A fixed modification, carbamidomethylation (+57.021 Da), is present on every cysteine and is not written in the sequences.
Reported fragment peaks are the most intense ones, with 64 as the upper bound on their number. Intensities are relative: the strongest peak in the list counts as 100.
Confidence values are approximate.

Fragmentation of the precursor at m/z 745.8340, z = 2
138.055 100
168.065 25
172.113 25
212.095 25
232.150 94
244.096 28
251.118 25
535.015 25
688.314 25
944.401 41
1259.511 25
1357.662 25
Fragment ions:
y_9+ 944.401
y_12++ +QRF 688.314
b_2+ +DQ 244.096
b_11+ 1259.511
Best hit: DQRFPNAEEGDGR
ID confidence: fairly confident, 90%
Mods: none
Error: -0.8 ppm
Intensity explained: 26%
Backbone bonds with an ion: 4 of 12
Source protein: Trehalose-6-phosphate hydrolase (treA, P39795)
Protein's organism: Bacillus subtilis
Measured neutral mass: 1489.653 Da
Order not shown by the fragments: R3-F4, P5-D11, G12-R13

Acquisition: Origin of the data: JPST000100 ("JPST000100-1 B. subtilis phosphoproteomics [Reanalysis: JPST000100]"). This sample is of Bacillus subtilis origin. The sample: extract: phosphopeptide enrichment. Protein digestion was performed with trypsin. Acquisition was done on TripleTOF 5600.